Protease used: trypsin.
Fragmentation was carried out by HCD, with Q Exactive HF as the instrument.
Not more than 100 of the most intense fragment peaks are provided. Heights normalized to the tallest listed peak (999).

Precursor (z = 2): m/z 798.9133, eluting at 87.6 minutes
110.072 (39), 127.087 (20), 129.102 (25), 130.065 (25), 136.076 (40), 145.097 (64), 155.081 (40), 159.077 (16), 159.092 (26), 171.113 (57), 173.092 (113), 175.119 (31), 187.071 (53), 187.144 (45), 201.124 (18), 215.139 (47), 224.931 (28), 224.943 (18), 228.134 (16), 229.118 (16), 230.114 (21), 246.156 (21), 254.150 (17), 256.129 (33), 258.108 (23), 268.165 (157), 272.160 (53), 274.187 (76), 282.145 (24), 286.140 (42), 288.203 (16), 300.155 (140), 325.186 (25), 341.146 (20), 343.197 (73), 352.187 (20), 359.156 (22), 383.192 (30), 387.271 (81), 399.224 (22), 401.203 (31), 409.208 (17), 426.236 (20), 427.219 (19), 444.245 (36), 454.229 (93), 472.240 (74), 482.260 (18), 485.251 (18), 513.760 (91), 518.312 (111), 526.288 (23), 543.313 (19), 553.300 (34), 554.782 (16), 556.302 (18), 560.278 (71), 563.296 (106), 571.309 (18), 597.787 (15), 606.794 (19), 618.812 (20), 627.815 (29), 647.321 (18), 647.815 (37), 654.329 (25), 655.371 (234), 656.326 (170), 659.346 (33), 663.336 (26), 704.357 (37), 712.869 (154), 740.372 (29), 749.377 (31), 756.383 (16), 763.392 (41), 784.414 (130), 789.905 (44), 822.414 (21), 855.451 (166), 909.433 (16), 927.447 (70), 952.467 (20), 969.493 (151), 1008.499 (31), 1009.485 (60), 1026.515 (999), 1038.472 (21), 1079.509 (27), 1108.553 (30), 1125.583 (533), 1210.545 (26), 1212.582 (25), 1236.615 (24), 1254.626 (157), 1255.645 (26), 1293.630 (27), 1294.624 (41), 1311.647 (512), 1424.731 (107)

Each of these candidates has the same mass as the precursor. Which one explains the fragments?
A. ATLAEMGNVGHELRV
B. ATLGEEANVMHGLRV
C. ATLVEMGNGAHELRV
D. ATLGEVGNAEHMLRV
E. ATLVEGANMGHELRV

ATLGEVGNAEHMLRV, candidate D.

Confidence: almost certain
What each peak is: 1026.515 y9; 1125.583 y10; 1311.647 y12; 655.371 y5; 656.326 y12 2+; 855.451 y7; 1254.626 y11; 268.165 b3-H2O; 712.869 y13 2+; 969.493 y8; 300.155 internal LGE; 784.414 y6; 173.092 b2; 518.312 y4; 1424.731 y13; 563.296 y10 2+; 454.229 b5-H2O; 513.760 y9 2+; 387.271 y3; 274.187 y2; 472.240 b5; 343.197 b4; 145.097 a2; 1009.485 y9-NH3; 171.113 internal LG; 187.071 internal GE; 272.160 internal TLG; 215.139 internal TL; 187.144 internal TL-CO; 789.905 prec-H2O 2+; 286.140 internal GEV; 763.392 y14 2+; 1294.624 y12-NH3; 155.081 b2-H2O; 110.072 immonium H; 704.357 y13-NH3 2+; 647.815 y12-NH3 2+; 444.245 a5; 553.300 b6-H2O; 401.203 internal TLGE; 1008.499 y9-H2O; 1108.553 y10-NH3; 740.372 b14 2+; 627.815 y11 2+; 1079.509 b11; 1293.630 y12-H2O; 1210.545 b12; 325.186 b4-H2O; 1236.615 y11-H2O; 282.145 internal LGE-H2O; 399.224 internal LGEV; 952.467 y8-NH3; 618.812 y11-H2O 2+; 543.313 a6; 485.251 y8 2+; 201.124 internal EV-CO; 571.309 b6; 647.321 y12-H2O 2+; 254.150 internal TLG-H2O; 554.782 y10-NH3 2+; 159.077 internal GE-CO; 229.118 internal EV